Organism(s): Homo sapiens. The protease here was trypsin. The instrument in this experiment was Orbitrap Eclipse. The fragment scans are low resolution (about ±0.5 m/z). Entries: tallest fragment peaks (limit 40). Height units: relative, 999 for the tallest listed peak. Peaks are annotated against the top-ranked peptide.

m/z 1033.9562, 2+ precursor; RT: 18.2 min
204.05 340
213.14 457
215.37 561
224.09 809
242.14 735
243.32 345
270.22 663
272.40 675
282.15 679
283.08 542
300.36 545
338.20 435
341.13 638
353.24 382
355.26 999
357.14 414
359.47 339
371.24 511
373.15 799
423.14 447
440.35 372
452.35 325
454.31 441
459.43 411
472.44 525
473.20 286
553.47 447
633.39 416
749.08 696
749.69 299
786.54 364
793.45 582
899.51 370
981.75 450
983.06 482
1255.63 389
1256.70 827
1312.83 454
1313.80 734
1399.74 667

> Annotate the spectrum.
y2 (272.40); y3 (359.47); y6 (633.39); y7 (793.45); y9 (981.75); y12 (1255.63); y13 (1312.83); y14 (1399.74); y15 2+ (749.08); y18 2+ (899.51); b3 (270.22); b4 (371.24); b5-H2O (440.35); b6-H2O (553.47)

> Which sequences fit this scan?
{"VVATSLPSGGGC(cam)STC(cam)GGC(cam)SPR": 0.99}

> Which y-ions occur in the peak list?
y2, y3, y6, y7, y9, y12, y13, y14, y15 and y18.

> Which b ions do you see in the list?
b3 and b4.